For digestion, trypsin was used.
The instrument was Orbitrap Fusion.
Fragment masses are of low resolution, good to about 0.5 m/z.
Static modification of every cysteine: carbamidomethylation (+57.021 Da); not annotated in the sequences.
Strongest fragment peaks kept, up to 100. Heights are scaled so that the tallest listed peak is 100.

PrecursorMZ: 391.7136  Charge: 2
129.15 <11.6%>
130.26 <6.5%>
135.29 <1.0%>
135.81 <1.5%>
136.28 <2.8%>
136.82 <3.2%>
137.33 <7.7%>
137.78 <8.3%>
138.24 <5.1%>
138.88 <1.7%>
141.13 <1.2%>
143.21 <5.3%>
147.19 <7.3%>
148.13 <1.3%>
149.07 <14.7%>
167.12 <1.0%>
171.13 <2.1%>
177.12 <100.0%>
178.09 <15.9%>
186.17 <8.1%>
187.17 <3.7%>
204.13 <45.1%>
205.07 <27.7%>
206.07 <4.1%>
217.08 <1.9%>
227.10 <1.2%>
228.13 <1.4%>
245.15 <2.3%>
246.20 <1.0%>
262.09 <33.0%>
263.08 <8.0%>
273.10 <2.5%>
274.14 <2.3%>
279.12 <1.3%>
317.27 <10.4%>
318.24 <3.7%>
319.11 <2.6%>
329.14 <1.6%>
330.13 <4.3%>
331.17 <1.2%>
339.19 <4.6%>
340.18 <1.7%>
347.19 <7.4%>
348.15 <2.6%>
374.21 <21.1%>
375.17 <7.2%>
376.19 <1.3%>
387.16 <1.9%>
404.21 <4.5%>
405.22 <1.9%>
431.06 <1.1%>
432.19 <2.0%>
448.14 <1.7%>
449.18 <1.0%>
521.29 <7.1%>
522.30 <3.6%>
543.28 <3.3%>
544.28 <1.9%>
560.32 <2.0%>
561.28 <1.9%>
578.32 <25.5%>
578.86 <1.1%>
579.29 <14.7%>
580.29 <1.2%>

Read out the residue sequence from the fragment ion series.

Neutral precursor mass: 781.413 Da, from m/z 391.7136 at charge 2+.

y ladder, starting at 19.018 for water plus a proton, read from the C-terminus:
y1 147.19: +128.17 = K/Q
y2 204.13: +56.94 = G
y3 317.27: +113.14 = L/I
y4 374.21: +56.94 = G
y5 521.29: +147.08 = F
y6 578.32: +57.03 = G
Interval from the last y ion to the full peptide (MH+): 204.10 = a gap (could be F + G, or G + M(+15.99), in either order)

For the b series, read from the N-terminus and start from a proton (1.007):
b2 205.07: +204.06 = a gap (could be F + G, or G + M(+15.99), in either order)
b3 262.09: +57.02 = G
b(n) 579.29: +317.20 = a gap (could be M + W, in either order)
Gap between the last b ion and the whole peptide (MH+, less water): 185.12 = a gap (could be A + N, or G + K/Q, in either order)

So far the sequence reads [204.06 Da]GFGLG(K/Q), with masses in place of the unread parts. Any L could be I.

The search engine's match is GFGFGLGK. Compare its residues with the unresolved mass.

204.06 = GF (calculated 204.090)
Whole peptide: calculated 781.412 Da, measured 781.413.

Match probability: 99%
Peak assignments: y1-H2O (129.15), y1 (147.19), a2 (177.12), y2-H2O (186.17), y2 (204.13), b2 (205.07), b3 (262.09), y3 (317.27), y4 (374.21), y4 isotope (375.17), y5 (521.29), y6-H2O (560.32), y6 (578.32), b6 (579.29), b6 isotope (580.29)